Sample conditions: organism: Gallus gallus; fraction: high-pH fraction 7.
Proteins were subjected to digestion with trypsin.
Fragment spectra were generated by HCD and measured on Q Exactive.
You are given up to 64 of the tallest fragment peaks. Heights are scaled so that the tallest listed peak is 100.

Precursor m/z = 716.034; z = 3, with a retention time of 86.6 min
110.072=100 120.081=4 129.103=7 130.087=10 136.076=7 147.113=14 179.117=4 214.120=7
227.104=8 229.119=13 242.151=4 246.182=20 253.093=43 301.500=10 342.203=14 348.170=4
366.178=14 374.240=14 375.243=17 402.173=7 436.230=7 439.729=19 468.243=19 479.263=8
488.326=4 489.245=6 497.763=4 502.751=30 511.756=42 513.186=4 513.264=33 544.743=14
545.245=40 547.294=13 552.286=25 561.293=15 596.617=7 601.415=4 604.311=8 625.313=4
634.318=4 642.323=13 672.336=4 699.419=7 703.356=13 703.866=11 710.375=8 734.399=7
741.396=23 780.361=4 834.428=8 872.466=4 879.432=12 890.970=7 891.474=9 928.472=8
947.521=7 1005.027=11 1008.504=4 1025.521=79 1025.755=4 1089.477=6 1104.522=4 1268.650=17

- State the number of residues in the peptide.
  The peptide is 19 residues long.

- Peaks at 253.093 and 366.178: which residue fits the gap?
  Observed difference: 113.085. Matching residue: leucine or isoleucine (L/I). Residue mass: 113.084.

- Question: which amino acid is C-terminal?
  K (lysine).

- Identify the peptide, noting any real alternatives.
  HDIIYVHGSVPGHTNC(cam)LVK [almost certain, 99%]

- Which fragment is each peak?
  110.072: imm H, 129.103: y1-H2O, 130.087: y1-NH3, 136.076: imm Y, 147.113: y1, 229.119: int. DI, 246.182: y2, 253.093: b2, 342.203: int. DII, 348.170: b3-H2O, 366.178: b3, 436.230: y7²⁺, 439.729: b7²⁺, 468.243: b8²⁺, 479.263: b4, 502.751: b9-H2O²⁺, 511.756: b9²⁺, 513.186: int. HTNC(cam), 513.264: y9²⁺, 552.286: b10-H2O²⁺, 561.293: b10²⁺, 642.323: b5, 703.356: y13²⁺, 734.399: y6, 741.396: b6, 834.428: y15²⁺, 890.970: y16²⁺, 891.474: y16²⁺+i, 928.472: y8, 947.521: y17²⁺, 1005.027: y18²⁺, 1008.504: y9-NH3, 1025.521: y9, 1268.650: y12

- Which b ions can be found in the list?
  b2, b3, b4, b5, b6, b7, b8, b9 and b10.

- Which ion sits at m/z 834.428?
  For m/z 834.428, the assignment is y15²⁺: the last 15 residues (YVHGSVPGHTNCLVK), charge 2+.